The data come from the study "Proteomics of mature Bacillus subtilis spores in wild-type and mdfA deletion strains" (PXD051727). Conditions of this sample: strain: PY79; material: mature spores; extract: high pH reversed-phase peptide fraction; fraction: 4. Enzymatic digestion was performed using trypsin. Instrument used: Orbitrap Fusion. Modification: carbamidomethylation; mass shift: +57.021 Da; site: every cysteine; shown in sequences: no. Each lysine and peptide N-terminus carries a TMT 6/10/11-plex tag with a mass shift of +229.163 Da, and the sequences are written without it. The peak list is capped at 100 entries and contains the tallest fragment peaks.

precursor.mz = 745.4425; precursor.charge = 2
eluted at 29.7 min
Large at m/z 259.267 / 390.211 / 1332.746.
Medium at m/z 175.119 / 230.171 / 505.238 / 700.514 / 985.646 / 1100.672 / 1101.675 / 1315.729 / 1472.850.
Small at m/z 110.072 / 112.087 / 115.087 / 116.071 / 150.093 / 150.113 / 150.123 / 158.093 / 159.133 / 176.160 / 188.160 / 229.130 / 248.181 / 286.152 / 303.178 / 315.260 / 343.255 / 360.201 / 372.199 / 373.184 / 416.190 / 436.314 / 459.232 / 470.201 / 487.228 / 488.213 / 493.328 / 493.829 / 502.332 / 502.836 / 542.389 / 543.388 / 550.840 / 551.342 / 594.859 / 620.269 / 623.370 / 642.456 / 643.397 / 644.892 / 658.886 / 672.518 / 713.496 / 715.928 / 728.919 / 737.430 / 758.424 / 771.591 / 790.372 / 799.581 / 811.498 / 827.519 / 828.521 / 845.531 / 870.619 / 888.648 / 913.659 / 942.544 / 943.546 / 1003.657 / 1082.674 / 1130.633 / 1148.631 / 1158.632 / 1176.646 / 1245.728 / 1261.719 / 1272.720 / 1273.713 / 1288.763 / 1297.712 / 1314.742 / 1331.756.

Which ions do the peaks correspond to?
175.119 [y(1)+]; 303.178 [y(3)+]; 390.211 [y(4)+]; 505.238 [y(5)+]; 620.269 [y(6)+]; 790.372 [y(8)+]; 343.255 [b(1)+]; 700.514 [b(2)+]; 799.581 [b(3)+]; 870.619 [b(4)+]; 985.646 [b(5)+]; 493.328 [b(5)++]; 1100.672 [b(6)+]; 550.840 [b(6)++]; 158.093 [y(1)-NH3+]; 229.130 [y(2)-NH3+]; 286.152 [y(3)-NH3+]; 372.199 [y(4)-H2O+]; 373.184 [y(4)-NH3+]; 487.228 [y(5)-H2O+]; 488.213 [y(5)-NH3+]; 315.260 [a(1)+]; 672.518 [a(2)+]; 771.591 [a(3)+]; 643.397 [KVAD internal]; 112.087 [imm. R-NH3]; 230.171 [intact tag]

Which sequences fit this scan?
LKVADN(deam)SGAR (99%)

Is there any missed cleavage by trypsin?
1: after K2.

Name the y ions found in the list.
y1, y3, y4, y5, y6 and y8.

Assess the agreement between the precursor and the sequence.
m/z (calc) = 745.4406; error = +2.6 ppm.

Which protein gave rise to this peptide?
Large ribosomal subunit protein uL14 (rplN, P12875), residues 8 to 17.